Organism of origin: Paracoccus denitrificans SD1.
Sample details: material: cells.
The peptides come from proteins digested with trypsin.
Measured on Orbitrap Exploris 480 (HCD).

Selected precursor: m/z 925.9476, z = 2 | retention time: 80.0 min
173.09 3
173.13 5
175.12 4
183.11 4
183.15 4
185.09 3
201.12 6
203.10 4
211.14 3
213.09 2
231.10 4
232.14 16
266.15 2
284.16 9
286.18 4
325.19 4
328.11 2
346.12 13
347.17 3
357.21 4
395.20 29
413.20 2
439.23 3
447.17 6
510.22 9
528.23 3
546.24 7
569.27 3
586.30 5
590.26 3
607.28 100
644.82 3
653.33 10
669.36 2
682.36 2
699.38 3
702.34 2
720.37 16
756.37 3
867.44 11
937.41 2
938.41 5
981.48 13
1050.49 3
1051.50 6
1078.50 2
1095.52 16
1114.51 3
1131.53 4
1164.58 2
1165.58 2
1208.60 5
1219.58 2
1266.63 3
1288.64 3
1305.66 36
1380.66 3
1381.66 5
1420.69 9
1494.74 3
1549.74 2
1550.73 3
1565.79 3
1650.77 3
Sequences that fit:
1. VTTEDPLNNFIPDYGR, probability 0.99
Elemental formula: C82H123N21O28; Mass error: -2.2 ppm; Intensity explained: 84%; Protein match: Pyruvate carboxylase (Pden_4144, A1B9L4); Position in protein: 346-361; Taxon: Paracoccus denitrificans; Observed mass: 1849.881 Da; Residues the ladder does not order: V1-T2, P12-D13
Annotated peaks: 173.13 a2; 175.12 y1; 183.11 b2-H2O; 183.15 int(PL-CO); 185.09 int(DP-CO); 201.12 b2; 203.10 int(TT); 211.14 int(PL); 213.09 int(DP); 231.10 int(TE); 232.14 y2; 284.16 b3-H2O; 325.19 int(PLN); 328.11 int(TED-H2O); 346.12 int(TED); 395.20 y3; 413.20 b4-H2O; 439.23 int(PLNN); 447.17 int(TTED); 528.23 b5-H2O; 546.24 b5; 586.30 int(PLNNF); 590.26 y5-NH3; 607.28 y5; 644.82 y11-NH3^2; 653.33 y11^2; 699.38 int(PLNNFI); 702.34 y12-NH3^2; 720.37 y6; 756.37 b7; 867.44 y7; 981.48 y8; 1078.50 y9-NH3; 1095.52 y9; 1114.51 b10-NH3; 1131.53 b10; 1208.60 y10; 1288.64 y11-NH3; 1305.66 y11; 1420.69 y12; 1549.74 y13; 1550.73 y13 iso1; 1650.77 y14